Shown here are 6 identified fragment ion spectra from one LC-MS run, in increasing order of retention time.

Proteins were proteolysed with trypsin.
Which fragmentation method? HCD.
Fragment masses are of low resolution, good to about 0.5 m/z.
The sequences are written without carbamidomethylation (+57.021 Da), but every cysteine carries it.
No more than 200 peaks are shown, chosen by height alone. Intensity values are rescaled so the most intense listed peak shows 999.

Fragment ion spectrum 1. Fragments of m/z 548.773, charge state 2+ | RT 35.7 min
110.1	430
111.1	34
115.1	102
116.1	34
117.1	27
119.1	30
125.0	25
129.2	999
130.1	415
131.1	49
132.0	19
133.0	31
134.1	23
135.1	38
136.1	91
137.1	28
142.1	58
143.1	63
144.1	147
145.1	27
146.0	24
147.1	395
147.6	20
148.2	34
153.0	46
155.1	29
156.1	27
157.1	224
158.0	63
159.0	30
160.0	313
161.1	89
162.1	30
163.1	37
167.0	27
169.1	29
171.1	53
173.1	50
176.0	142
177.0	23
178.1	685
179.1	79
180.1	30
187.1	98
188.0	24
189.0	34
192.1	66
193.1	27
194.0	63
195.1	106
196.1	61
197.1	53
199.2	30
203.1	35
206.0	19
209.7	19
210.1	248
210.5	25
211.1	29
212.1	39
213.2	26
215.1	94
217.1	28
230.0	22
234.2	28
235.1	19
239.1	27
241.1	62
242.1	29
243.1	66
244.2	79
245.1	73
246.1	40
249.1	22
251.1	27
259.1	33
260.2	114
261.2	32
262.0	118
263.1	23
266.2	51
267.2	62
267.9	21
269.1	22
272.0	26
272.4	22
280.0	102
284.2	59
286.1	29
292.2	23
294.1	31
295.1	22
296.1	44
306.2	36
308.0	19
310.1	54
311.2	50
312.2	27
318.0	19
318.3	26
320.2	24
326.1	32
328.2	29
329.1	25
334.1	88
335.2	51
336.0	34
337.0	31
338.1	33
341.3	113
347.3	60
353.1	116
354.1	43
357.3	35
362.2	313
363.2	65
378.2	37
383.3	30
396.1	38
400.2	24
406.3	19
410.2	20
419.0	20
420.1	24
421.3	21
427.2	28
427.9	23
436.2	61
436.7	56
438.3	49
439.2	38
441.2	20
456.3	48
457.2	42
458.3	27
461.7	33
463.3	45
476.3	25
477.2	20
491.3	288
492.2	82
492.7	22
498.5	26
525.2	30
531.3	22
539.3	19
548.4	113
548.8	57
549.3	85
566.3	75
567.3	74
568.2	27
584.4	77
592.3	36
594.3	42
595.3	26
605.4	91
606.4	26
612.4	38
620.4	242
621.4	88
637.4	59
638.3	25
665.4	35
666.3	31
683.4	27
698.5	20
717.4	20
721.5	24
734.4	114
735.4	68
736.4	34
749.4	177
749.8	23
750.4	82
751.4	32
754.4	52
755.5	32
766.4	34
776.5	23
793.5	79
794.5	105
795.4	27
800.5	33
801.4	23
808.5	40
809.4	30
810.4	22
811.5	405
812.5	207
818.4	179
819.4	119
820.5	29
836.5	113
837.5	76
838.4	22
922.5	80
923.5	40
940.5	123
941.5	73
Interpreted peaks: 147.1 = y1 +K, 362.2 = y3 +TN, 605.4 = y5 +EN, 940.5 = y8 +FST, 836.5 = b7, 818.4 = b7-18, 129.2 = a1, 922.5 = y8-18 or a8, 606.4 = y5 isotope, 819.4 = b7-18 isotope, 837.5 = b7 isotope, 941.5 = y8 isotope
Matches:
1) RFSTENTNK: 99%
Measured neutral mass: 1095.531 Da

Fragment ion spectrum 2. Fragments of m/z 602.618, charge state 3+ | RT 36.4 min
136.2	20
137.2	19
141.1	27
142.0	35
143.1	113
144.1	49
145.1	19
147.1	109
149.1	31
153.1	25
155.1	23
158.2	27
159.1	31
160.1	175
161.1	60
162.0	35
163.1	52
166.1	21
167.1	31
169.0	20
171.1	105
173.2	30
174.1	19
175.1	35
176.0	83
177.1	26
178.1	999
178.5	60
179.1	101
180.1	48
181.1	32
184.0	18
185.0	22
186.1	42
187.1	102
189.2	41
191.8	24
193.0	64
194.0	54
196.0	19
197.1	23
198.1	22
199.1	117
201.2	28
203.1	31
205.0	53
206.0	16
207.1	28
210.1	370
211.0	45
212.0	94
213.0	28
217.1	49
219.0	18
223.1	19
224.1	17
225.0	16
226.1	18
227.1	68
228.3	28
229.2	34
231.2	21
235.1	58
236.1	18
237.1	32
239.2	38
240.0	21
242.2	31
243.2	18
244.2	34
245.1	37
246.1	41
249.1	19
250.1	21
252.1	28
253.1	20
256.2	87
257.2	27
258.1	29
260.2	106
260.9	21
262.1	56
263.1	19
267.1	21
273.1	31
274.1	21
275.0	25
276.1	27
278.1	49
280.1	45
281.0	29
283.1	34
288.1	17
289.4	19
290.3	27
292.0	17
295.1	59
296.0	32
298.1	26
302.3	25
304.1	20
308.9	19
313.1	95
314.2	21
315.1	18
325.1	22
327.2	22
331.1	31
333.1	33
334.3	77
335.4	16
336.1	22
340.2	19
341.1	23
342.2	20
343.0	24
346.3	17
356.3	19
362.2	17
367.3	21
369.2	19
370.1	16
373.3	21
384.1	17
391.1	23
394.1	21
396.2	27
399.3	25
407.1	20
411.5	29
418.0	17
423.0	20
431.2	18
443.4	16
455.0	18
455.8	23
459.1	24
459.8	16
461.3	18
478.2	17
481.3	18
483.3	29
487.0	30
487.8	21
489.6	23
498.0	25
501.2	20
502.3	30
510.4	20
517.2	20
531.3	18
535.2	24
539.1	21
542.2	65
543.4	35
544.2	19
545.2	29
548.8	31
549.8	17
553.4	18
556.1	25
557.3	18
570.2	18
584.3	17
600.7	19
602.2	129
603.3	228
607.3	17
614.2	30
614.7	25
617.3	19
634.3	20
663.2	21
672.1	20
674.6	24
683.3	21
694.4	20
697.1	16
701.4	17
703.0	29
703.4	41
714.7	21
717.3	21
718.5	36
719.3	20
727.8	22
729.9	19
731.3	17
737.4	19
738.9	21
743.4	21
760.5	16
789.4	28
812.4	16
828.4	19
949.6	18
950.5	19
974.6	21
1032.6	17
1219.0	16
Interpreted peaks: 147.1 = y1 +K, 260.2 = y2 +L, 373.3 = y3 +I, 187.1 = y3(2+), 502.3 = y4 +E, 718.5 = y6 +ES, 789.4 = y7 +A, 974.6 = y9 +GK, 217.1 = b2 +ES, 331.1 = b3 +N, 199.1 = b2-18, 313.1 = b3-18, 719.3 = y6 isotope
Matches:
1) ESNAGEEDGKAESEILK: 90%
Measured neutral mass: 1804.832 Da

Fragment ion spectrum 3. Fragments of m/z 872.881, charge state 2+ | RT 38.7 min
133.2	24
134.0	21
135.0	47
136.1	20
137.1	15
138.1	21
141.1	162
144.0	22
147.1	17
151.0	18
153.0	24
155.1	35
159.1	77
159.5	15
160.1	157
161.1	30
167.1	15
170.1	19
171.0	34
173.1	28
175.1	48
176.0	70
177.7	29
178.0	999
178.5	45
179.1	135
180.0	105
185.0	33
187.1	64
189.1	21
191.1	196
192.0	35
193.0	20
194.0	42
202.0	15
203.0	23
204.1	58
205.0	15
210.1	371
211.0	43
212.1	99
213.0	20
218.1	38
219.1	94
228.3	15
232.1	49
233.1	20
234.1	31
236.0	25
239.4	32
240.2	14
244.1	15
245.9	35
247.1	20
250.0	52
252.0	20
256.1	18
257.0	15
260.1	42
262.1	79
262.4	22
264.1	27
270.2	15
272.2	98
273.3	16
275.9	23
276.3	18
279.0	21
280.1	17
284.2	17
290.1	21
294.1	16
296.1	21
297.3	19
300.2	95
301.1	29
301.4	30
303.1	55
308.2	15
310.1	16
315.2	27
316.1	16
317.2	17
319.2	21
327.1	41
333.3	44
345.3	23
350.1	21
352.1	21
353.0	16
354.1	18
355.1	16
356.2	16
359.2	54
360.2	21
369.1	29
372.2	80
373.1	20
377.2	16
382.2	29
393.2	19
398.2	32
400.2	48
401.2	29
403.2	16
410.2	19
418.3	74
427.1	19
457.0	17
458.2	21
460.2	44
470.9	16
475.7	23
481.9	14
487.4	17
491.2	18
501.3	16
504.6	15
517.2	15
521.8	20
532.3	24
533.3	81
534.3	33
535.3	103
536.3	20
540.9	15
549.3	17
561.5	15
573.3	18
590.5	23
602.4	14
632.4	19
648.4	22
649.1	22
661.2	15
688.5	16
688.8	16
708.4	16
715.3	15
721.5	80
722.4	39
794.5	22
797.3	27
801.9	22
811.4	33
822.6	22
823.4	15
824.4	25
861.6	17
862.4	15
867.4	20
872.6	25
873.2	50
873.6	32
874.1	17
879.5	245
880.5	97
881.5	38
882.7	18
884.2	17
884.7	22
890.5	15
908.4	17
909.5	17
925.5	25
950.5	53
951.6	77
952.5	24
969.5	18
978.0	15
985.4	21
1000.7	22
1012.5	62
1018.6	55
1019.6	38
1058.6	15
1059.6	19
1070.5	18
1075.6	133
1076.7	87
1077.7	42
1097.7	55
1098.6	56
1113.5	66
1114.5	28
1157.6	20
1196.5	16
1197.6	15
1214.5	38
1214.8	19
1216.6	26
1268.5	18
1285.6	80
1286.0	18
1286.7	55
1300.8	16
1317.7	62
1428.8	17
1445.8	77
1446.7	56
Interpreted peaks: 418.3 = y3 +DRK, 533.3 = y4 +D, 648.4 = y5 +D, 811.4 = y6 +Y, 925.5 = y7 +N, 1012.5 = y8 +S, 1113.5 = y9 +T, 1214.5 = y10 +T, 1285.6 = y11 +A, 300.2 = b2 +LW, 460.2 = b3 +C, 272.2 = a2, 159.1 = immonium W, 534.3 = y4 isotope, 1114.5 = y9 isotope
Matches:
1) LWCATTSNYDDDRK: 90%
Measured neutral mass: 1743.747 Da

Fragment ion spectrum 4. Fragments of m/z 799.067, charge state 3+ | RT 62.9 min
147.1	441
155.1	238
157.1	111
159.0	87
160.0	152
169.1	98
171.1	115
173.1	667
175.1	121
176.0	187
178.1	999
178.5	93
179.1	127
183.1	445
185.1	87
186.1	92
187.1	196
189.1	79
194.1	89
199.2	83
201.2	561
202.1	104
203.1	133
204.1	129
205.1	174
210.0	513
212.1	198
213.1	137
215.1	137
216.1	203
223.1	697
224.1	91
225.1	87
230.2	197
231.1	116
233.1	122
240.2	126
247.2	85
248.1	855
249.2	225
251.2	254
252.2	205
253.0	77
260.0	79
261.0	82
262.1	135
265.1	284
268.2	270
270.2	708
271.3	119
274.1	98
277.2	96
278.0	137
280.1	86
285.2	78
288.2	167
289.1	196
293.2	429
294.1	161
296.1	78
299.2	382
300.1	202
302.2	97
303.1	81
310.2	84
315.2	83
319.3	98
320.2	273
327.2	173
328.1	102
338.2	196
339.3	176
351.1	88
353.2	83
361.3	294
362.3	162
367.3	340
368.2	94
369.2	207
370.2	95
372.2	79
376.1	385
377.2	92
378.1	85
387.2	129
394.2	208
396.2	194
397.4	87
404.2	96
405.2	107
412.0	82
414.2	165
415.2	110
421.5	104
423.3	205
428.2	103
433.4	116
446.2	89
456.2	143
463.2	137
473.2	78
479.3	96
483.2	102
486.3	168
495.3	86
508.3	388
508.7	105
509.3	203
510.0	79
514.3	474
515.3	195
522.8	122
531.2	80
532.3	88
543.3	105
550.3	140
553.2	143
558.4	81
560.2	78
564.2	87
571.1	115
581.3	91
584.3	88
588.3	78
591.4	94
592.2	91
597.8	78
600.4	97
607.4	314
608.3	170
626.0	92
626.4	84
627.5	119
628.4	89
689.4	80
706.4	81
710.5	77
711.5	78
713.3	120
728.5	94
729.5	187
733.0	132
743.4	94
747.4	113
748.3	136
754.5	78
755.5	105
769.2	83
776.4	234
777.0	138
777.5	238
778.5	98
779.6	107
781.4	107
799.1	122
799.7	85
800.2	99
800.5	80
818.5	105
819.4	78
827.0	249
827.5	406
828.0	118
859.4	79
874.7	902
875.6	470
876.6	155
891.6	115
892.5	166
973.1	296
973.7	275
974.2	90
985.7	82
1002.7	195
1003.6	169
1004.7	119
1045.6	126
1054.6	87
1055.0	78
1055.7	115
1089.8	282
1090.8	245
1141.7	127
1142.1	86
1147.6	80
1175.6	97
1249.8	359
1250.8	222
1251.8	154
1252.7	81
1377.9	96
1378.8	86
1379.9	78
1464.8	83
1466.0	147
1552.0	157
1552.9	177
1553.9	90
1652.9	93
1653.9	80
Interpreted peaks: 147.1 = y1 +K, 248.1 = y2 +T, 361.3 = y3 +I, 508.3 = y4 +F, 607.4 = y5 +V, 777.5 = y7 +GI, 874.7 = y8 +P, 1002.7 = y9 +K, 1089.8 = y10 +S, 1249.8 = y11 +C, 1377.9 = y12 +Q, 1464.8 = y13 +S, 733.0 = y13(2+), 1552.0 = y14 +S, 776.4 = y14(2+), 1652.9 = y15 +T, 827.0 = y15(2+), 891.6 = y16(2+) +E, 973.1 = y17(2+) +Y, 1054.6 = y18(2+) +Y, 1141.7 = y20(2+) +SS, 201.2 = b2 +IS, 288.2 = b3 +S, 743.4 = b6 +YYE, 372.2 = b6(2+), 510.0 = b9(2+) +TSS, 183.1 = b2-18, 270.2 = b3-18, 173.1 = a2, 260.0 = a3, 778.5 = y7 isotope, 875.6 = y8 isotope, 1090.8 = y10 isotope, 1250.8 = y11 isotope, 1378.8 = y12 isotope, 1552.9 = y14 isotope, 1653.9 = y15 isotope
Matches:
1) ISSYYETSSQCSKPGIVFITK: 99%
Measured neutral mass: 2394.179 Da

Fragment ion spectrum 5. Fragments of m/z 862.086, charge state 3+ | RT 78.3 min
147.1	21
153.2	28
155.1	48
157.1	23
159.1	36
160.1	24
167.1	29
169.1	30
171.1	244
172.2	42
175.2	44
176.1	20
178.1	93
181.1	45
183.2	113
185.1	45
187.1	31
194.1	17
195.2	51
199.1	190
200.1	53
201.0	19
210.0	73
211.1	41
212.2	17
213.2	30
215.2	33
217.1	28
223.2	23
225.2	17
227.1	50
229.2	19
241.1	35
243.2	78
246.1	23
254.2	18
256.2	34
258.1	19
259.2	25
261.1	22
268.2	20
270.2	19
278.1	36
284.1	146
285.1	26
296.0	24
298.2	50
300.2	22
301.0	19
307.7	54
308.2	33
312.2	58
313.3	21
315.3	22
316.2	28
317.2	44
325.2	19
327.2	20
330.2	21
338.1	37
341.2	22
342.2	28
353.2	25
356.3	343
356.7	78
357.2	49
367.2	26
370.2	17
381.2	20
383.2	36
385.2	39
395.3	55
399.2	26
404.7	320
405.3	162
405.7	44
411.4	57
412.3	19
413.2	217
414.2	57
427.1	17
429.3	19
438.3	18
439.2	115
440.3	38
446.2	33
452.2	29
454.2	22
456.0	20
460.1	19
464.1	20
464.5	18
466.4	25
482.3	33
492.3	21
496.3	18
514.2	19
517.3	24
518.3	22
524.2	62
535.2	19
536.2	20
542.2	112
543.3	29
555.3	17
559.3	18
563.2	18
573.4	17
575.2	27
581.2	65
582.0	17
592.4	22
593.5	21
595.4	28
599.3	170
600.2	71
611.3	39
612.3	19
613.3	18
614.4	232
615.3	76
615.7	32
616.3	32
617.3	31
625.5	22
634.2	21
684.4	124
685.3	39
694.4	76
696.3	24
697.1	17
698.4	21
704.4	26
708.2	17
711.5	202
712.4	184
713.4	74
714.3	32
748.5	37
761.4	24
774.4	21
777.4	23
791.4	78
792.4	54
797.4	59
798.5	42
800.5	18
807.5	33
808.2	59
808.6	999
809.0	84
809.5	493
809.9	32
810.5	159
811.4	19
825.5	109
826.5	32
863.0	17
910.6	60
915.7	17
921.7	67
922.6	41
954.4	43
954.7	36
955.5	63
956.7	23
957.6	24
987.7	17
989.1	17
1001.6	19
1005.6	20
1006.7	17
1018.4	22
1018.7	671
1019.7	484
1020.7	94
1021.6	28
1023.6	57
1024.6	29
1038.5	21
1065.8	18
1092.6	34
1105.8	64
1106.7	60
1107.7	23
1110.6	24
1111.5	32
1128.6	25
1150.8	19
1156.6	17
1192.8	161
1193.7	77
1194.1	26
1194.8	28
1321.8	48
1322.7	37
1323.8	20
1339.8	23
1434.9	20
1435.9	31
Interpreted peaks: 175.2 = y1 +R, 317.2 = y3 +AA, 517.3 = y5 +AE, 614.4 = y6 +P, 711.5 = y7 +P, 356.3 = y7(2+), 808.6 = y8 +P, 404.7 = y8(2+), 921.7 = y9 +L, 1018.7 = y10 +P, 1105.8 = y11 +S, 1192.8 = y12 +S, 1321.8 = y13 +E, 1434.9 = y14 +L, 241.1 = b2 +[-17.0265]-QE, 439.2 = b4 +PT, 704.4 = b7-18, 213.2 = a2, 440.3 = b4 isotope, 615.3 = y6 isotope, 922.6 = y9 isotope, 1019.7 = y10 isotope, 1193.7 = y12 isotope, 1322.7 = y13 isotope
Matches:
1) [-17.0265]-QEPTPGEEEGILESSPLPPPAEAAR: 99%
Measured neutral mass: 2583.236 Da

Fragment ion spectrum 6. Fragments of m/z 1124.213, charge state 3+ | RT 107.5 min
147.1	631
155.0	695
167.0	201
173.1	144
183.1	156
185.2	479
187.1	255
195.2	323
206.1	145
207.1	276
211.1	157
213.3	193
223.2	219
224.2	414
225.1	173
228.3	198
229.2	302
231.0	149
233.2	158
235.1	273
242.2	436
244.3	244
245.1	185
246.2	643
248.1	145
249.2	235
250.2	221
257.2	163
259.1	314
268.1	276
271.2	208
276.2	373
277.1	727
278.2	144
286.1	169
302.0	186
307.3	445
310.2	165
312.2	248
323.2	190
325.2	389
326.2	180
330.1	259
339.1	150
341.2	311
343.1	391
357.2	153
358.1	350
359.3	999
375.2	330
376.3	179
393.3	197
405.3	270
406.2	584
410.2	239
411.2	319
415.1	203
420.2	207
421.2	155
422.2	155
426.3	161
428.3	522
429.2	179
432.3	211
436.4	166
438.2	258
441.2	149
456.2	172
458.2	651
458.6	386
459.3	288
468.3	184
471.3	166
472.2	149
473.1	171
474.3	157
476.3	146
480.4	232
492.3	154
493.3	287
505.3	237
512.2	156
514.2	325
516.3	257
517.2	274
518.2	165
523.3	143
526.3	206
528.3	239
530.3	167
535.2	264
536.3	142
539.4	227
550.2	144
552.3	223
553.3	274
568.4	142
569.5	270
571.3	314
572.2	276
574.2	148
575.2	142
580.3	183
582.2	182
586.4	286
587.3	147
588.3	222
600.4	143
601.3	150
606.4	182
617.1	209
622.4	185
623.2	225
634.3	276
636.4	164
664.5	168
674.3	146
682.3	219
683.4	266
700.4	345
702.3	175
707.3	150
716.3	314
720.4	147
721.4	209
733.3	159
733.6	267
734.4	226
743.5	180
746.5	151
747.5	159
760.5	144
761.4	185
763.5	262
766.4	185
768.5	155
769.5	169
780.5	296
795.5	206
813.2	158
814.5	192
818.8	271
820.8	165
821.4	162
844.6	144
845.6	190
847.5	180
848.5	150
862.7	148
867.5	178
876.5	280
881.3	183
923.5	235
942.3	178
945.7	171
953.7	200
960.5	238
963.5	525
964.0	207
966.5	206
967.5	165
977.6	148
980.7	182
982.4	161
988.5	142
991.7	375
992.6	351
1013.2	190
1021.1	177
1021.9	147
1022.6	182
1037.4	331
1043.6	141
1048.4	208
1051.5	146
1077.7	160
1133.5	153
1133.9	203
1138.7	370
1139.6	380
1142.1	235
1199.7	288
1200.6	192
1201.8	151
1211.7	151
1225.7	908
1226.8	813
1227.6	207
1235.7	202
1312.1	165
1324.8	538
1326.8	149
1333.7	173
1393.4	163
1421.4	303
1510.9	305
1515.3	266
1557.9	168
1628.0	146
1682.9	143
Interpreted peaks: 147.1 = y1 +K, 246.2 = y2 +V, 359.3 = y3 +L, 458.2 = y4 +V, 586.4 = y5 +Q, 733.6 = y6 +F, 862.7 = y7 +E, 991.7 = y8 +E, 1138.7 = y9 +F, 1225.7 = y10 +S, 1324.8 = y11 +V, 1510.9 = y13 +GE, 1682.9 = y15 +GD, 963.5 = y17(2+) +KN, 155.0 = b2 +GP, 242.2 = b3 +S, 343.1 = b4 +T, 456.2 = b5 +L, 571.3 = b6 +D, 700.4 = b7 +E, 960.5 = b9 +LF, 1393.4 = b25(2+), 224.2 = b3-18, 325.2 = b4-18, 587.3 = y5 isotope, 1226.8 = y10 isotope
Matches:
1) GPSTLDELFEELDKNGDGEVSFEEFQVLVK: 99%
Measured neutral mass: 3369.617 Da